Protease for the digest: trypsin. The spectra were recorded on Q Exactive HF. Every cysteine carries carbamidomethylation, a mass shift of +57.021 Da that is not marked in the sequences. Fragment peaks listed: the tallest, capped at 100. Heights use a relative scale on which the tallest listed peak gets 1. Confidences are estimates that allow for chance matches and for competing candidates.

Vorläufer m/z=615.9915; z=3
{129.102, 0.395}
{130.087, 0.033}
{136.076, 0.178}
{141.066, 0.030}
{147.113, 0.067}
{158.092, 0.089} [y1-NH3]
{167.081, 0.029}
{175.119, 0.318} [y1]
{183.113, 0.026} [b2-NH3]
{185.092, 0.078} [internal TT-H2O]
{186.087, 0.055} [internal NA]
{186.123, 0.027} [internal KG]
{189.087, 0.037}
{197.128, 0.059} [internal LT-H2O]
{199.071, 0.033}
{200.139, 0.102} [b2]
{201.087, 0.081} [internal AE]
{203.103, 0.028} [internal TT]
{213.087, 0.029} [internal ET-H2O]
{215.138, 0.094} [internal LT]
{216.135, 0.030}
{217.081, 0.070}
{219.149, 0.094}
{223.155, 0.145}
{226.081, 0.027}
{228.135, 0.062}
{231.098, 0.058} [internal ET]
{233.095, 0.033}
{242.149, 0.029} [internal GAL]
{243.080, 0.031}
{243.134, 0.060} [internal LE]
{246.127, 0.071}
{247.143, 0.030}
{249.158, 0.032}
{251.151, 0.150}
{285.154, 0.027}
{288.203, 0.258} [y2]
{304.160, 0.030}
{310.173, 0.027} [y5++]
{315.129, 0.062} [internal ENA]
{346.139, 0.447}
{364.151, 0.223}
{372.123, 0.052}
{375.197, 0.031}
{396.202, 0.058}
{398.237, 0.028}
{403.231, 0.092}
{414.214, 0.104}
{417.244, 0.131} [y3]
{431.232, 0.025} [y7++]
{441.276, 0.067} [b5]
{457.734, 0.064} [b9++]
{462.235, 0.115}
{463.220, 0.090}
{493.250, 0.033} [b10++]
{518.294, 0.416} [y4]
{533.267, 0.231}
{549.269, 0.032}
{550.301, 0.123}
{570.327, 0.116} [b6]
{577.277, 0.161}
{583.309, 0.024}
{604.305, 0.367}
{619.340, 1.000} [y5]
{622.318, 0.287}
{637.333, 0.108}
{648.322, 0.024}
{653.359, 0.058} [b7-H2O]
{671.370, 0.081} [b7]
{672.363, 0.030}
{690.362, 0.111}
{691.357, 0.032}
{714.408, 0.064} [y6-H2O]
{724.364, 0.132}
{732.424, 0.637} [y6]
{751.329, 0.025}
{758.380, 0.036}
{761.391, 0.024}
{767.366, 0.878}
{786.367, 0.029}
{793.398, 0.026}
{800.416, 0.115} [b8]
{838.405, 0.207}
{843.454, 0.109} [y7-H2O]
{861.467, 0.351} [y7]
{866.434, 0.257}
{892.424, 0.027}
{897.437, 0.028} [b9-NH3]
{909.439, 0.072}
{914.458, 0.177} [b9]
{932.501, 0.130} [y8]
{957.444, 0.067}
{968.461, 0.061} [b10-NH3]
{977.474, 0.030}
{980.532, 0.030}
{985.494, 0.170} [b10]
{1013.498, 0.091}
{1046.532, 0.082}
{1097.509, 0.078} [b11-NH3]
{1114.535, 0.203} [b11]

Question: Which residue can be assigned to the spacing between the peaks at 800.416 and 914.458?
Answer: The separation is 114.042, consistent with asparagine (N) at residue mass 114.043.

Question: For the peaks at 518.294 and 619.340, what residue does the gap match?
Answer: Observed 101.046, residue mass 101.048, matched to threonine (T).

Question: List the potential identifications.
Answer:
  AKGALETENAELTTELR, probability 0.98

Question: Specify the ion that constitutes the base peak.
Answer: It is y5 at m/z 619.340: the last 5 residues (TTELR), charge 1+.

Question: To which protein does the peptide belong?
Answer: Myosin heavy chain, non-muscle (A0A7M7PWB7), residues 1236 to 1252 (shared; other genes: 3).

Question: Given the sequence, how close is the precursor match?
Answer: The calculated m/z comes out at 615.9899, for an error of +2.5 ppm.

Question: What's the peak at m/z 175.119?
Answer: At m/z 175.119: y1, corresponding to the last residue (R), charge 1+.